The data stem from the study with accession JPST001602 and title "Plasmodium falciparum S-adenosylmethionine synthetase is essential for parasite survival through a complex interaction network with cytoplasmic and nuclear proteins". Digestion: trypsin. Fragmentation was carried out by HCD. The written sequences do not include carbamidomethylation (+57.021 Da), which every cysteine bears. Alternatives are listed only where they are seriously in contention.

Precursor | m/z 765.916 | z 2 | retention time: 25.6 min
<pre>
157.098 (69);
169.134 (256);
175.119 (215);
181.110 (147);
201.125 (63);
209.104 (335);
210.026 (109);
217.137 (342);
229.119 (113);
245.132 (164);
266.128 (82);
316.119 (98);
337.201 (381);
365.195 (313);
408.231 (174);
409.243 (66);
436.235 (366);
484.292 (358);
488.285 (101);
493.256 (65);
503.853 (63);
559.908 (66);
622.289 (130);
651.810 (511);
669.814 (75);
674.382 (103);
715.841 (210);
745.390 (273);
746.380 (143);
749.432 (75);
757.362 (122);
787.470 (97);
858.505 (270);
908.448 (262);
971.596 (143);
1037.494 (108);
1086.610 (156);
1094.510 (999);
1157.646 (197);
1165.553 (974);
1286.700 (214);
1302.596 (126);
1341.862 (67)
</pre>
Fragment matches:
m/z 674.382: y6
m/z 787.470: y7
m/z 858.505: y8
m/z 971.596: y9
m/z 1086.610: y10
m/z 1157.646: y11
m/z 1286.700: y12
m/z 245.132: b2
m/z 217.137: a2
Peptide candidates:
1) LMEADIAIQGDKVK	99%
Cleavages seen: 7 of 13 | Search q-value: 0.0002 | Order not shown by the fragments: L1-M2, Q9-K14